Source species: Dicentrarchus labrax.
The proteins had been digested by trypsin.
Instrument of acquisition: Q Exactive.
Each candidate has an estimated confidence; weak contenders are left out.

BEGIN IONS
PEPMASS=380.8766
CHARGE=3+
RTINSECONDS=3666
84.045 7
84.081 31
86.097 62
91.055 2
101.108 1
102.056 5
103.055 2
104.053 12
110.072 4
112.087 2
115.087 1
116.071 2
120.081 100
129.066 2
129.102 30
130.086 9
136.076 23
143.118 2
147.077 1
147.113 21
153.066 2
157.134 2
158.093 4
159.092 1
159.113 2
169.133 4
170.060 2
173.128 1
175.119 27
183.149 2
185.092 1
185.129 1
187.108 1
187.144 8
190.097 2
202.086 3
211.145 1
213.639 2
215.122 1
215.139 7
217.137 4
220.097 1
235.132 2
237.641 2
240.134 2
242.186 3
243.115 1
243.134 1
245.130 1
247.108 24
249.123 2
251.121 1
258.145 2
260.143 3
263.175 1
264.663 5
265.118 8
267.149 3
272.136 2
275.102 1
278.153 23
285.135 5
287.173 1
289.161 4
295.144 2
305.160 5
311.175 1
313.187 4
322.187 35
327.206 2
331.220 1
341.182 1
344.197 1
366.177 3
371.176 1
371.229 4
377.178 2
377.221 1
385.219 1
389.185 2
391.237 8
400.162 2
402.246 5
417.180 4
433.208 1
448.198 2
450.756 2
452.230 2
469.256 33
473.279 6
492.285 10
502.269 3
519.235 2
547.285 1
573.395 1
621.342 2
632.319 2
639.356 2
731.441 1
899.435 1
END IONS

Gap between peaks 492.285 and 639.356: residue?
The gap comes to 147.071. The residue that fits is phenylalanine (F), residue mass 147.068.

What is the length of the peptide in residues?
9 residues.

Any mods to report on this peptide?
The answer is no.

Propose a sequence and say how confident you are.
IKEMFTIMK 0.99

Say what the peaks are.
[(84.05, "immonium E-H2O"), (84.08, "immonium K-NH3"), (86.10, "immonium L/I"), (101.11, "immonium K"), (102.06, "immonium E"), (104.05, "immonium M"), (120.08, "immonium F"), (129.10, "y1-H2O+"), (130.09, "y1-NH3+"), (147.11, "y1+"), (187.14, "internal TI-CO"), (215.14, "internal TI"), (217.14, "internal IM-CO"), (237.64, "y4-H2O++"), (240.13, "internal KE-H2O"), (242.19, "b2+"), (245.13, "internal IM"), (249.12, "internal FT"), (258.15, "internal KE"), (260.14, "y2-H2O+"), (278.15, "y2+"), (311.18, "y5-H2O++"), (371.18, "internal KEM-H2O"), (371.23, "b3+"), (389.19, "internal KEM"), (391.24, "y3+"), (492.29, "y4+"), (502.27, "b4+"), (621.34, "y5-H2O+"), (639.36, "y5+"), (899.44, "y7+")]